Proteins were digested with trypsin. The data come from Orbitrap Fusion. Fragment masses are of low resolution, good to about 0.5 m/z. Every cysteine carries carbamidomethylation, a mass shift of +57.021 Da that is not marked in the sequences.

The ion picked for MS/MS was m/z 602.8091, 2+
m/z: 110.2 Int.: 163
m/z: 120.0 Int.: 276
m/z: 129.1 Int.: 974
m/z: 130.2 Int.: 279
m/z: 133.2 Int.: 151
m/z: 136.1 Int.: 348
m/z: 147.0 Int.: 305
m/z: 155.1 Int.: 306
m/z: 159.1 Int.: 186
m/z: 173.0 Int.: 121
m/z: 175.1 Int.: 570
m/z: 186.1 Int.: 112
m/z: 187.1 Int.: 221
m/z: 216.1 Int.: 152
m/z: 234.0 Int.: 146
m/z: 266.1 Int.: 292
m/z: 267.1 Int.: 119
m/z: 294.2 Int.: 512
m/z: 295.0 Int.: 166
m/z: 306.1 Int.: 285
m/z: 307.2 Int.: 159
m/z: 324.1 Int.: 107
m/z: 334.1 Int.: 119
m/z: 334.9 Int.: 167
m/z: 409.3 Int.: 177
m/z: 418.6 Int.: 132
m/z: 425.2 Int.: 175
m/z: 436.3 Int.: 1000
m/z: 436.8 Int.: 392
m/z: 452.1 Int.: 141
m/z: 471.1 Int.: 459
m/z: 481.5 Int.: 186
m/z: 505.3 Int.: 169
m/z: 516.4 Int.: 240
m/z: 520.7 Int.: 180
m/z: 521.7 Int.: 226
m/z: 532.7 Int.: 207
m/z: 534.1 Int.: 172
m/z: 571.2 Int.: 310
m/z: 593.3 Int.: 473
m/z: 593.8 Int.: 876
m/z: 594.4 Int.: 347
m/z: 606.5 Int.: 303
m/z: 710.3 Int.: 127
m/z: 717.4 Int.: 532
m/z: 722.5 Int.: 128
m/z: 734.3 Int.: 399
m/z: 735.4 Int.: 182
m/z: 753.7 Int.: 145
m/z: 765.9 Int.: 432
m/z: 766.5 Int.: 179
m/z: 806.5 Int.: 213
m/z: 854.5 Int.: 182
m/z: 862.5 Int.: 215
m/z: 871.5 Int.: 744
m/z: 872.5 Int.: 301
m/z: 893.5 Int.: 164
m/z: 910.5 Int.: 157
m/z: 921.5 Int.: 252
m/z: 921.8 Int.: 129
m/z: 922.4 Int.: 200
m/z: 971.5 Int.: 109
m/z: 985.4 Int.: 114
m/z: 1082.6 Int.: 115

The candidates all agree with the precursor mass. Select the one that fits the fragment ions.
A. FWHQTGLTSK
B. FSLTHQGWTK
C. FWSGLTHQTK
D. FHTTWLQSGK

Candidate A. The b and y ion matches total 11 for A, 1 for B, 4 for C and 3 for D.

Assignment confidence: 0.99
Fragment annotation: imm(H) 110.2, y1-H2O 129.1, y1 147.0, imm(W) 159.1, y2-H2O 216.1, y2 234.0, a2 306.1, b2 334.1, y8^2 436.3, b3 471.1, y5 505.3, a4 571.2, precursor-H2O^2 593.8, y6 606.5, y7 734.3, y7+i 735.4, y8-NH3 854.5, y8 871.5, y8+i 872.5, b8 971.5